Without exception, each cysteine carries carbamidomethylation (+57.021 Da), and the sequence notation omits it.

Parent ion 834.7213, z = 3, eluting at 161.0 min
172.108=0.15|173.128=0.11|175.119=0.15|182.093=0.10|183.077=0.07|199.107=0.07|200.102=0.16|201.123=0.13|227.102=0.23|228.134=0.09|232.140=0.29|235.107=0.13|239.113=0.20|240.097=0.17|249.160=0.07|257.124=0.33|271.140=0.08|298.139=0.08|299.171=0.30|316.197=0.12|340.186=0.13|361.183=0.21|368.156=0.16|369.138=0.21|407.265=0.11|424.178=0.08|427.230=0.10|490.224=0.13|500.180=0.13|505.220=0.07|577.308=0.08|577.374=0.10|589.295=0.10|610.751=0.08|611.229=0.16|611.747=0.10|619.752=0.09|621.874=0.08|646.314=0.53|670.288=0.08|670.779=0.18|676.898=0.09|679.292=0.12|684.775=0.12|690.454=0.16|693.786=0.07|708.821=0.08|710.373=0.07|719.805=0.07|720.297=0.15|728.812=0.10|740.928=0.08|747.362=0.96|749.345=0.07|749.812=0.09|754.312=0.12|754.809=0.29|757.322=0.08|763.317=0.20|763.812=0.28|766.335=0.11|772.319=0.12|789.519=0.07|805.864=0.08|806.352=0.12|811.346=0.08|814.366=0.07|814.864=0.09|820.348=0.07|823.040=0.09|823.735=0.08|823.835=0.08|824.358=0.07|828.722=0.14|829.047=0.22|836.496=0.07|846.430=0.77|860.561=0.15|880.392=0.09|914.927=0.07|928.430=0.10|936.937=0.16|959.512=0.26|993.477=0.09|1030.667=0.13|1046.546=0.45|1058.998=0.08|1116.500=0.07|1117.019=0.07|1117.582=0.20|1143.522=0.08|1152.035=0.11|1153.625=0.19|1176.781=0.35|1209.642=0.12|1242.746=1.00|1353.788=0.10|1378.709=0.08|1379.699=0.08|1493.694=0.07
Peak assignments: no ion series assigned
Suggested sequence: unassigned
Precursor neutral mass: 2501.142 Da

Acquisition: Sample source (organism): Mus musculus. Sample details: material: whole brain; genotype: microglia-specific Grb2 knockout (Cx3cr1-Cre Grb2 fl/fl); health: hydrocephalus. The proteins had been digested by trypsin. MS instrument: Q Exactive Plus | fragmentation: HCD.